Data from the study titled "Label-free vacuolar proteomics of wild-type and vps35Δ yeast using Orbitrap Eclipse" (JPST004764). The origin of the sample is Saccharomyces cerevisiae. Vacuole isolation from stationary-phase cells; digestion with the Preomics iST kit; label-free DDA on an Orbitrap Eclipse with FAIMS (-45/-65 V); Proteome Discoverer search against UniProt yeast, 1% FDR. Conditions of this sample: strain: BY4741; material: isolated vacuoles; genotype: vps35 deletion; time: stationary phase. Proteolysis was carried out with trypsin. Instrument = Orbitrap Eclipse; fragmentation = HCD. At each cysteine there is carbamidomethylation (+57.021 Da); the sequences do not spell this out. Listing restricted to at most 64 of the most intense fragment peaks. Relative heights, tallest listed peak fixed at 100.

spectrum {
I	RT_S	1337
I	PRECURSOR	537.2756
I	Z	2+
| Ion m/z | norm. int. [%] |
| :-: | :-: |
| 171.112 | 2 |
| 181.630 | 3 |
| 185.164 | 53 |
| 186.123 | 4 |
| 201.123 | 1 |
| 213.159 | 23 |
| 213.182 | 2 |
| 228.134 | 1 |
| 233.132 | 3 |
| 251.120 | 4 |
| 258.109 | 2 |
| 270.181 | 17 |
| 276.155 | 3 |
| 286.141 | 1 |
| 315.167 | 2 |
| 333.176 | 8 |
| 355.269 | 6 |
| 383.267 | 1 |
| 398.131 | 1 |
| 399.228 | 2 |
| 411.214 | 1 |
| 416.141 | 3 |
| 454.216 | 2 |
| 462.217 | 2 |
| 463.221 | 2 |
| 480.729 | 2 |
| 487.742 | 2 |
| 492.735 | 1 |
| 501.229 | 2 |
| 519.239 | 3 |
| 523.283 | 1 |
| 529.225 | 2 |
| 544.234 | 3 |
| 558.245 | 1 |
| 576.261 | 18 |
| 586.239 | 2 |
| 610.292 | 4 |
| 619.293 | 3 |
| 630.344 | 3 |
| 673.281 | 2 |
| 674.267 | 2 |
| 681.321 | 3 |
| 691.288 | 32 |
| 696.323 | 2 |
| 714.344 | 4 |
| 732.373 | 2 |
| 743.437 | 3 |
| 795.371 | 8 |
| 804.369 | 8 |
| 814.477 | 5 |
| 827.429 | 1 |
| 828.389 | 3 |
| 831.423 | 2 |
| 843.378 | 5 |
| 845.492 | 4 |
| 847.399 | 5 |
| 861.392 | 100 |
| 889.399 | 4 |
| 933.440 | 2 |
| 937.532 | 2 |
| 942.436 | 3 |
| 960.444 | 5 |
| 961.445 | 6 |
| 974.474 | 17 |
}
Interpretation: VLGIDGGEGKE (99%)
Modifications: none
Elemental formula: C45H76N12O18
Matched intensity: 75%
Cleavages seen: 9 of 10
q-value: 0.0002
From protein: Alcohol dehydrogenase 1 (ADH1, P00330)
Protein positions: 198-208
Protein's organism: Saccharomyces cerevisiae
Peptide ends: one end was not made by the enzyme
Order not fixed by the main ion series: K10-E11
Assigned peaks:
ion	m/z
internal-LG	171.11
a2+	185.16
internal-GK	186.12
b2+	213.16
y5-H2O++	251.12
b3+	270.18
y2+	276.16
internal-GID	286.14
y3-H2O+	315.17
y3+	333.18
a4+	355.27
b4+	383.27
y4+	462.22
y10++	487.74
y5-H2O+	501.23
y5+	519.24
y6-H2O+	558.25
y6+	576.26
y7-H2O+	673.28
y7-NH3+	674.27
y7+	691.29
y8+	804.37
y9-H2O+	843.38
y9+	861.39
y10+	974.47